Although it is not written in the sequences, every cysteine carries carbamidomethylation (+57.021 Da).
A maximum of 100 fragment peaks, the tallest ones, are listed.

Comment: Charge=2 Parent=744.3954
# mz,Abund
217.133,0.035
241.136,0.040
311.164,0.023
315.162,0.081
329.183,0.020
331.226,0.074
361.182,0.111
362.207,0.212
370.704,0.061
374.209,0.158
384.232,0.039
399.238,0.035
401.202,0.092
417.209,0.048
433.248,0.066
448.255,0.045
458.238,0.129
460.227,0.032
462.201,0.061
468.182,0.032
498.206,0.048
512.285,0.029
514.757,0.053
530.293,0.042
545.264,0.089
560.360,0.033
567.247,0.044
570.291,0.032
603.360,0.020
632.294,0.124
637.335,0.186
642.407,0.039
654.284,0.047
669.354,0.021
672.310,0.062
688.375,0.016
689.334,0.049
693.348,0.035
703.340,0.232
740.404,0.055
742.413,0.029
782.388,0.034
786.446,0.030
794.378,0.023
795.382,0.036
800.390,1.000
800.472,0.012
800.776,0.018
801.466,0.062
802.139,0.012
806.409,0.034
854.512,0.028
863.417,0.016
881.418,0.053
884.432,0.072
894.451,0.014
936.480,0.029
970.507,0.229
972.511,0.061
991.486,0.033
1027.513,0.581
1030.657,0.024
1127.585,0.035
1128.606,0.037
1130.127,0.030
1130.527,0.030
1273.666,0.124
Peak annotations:
- y4, 458.238
- y5 +S, 545.264
- y6 +S, 632.294
- y7 +A, 703.340
- y8 +P, 800.390
- y10 +GL, 970.507
- y11 +G, 1027.513
- y13 +FV, 1273.666
- y13++, 637.335
- b3 +TLF, 362.207
- y8-H2O, 782.388
ID: TLFVGGLPASSHSSK (confidence 99%)
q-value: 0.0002; Protein: Laminin subunit alpha-5 (LAMA5, O15230); Residues: 3466-3480; Neutral mass: 1486.776 Da; Order not fixed by the main ion series: T1-L2, G6-L7, H12-K15

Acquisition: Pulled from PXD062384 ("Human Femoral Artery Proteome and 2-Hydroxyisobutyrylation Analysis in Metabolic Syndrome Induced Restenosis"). Organism of origin: Homo sapiens. enzyme=trypsin. Run on timsTOF Pro. The peak lists were processed by MaxQuant, which moves fragments of known charge to their 1+ m/z.